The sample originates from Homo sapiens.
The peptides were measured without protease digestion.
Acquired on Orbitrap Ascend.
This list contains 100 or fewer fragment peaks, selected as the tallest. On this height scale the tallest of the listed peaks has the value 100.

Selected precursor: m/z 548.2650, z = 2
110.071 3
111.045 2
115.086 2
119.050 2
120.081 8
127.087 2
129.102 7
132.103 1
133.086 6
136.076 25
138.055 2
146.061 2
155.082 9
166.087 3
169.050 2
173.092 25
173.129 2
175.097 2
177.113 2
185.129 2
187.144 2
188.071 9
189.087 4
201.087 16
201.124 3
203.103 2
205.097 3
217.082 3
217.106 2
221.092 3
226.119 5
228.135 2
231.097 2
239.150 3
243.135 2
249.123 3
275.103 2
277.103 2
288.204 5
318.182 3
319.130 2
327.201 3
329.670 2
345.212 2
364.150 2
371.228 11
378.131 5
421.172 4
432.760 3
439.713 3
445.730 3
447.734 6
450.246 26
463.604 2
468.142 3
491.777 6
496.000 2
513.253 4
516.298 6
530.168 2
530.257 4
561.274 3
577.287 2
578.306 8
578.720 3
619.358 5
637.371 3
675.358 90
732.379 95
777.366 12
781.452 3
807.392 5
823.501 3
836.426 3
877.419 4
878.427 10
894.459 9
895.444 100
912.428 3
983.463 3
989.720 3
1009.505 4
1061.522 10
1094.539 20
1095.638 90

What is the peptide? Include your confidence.
AEYGPQGRAF
ID confidence: 0.99

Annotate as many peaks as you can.
120.081 (F immonium), 127.087 (int GP-CO), 136.076 (Y immonium), 155.082 (int GP), 166.087 (y1), 173.092 (a2), 201.087 (b2), 221.092 (int YG), 226.119 (int PQ), 329.670 (y6-NH3^2+), 364.150 (b3), 421.172 (b4), 439.713 (y8-NH3^2+), 450.246 (y4), 561.274 (y5-NH3), 578.306 (y5), 675.358 (y6), 732.379 (y7), 895.444 (y8), 912.428 (b9-H2O)